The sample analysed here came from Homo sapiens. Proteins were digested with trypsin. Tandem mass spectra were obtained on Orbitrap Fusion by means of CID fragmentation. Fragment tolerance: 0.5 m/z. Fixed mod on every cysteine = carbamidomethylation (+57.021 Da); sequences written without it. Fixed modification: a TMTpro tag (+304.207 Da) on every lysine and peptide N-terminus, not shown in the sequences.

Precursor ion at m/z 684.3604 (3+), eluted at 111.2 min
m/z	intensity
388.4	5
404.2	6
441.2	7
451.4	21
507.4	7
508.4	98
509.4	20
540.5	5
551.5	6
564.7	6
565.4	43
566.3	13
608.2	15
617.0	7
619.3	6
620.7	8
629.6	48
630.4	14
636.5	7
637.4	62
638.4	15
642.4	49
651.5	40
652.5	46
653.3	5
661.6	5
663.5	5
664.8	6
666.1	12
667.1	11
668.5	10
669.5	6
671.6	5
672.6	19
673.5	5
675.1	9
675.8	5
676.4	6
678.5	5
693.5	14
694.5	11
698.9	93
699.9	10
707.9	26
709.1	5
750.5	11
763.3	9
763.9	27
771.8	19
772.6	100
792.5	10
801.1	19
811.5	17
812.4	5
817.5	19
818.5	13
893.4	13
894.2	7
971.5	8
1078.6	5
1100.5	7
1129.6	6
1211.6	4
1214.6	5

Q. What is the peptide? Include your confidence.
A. TEYLCENSLEGK (confidence 99%)

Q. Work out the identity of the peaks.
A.
451.4 y_1
507.4 a_2
508.4 y_2
509.4 y_2 iso1
608.2 b_7++
619.3 y_3-H2O
620.7 y_8++
637.4 y_3
638.4 y_3 iso1
642.4 b_8-H2O++
651.5 b_8++
668.5 y_9-H2O++
678.5 p-H2O+++
698.9 b_9-H2O++
707.9 b_9++
750.5 y_4
772.6 b_10++
801.1 b_11++
811.5 b_4
812.4 b_4 iso1
971.5 b_5
1100.5 b_6
1214.6 b_7

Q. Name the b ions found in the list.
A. b4, b5, b6, b7, b8, b9, b10 and b11.

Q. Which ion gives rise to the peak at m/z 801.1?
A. Peak m/z 801.1 -> b_11++: the first 11 residues (TEYLCENSLEG), charge 2+.

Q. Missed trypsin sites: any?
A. None.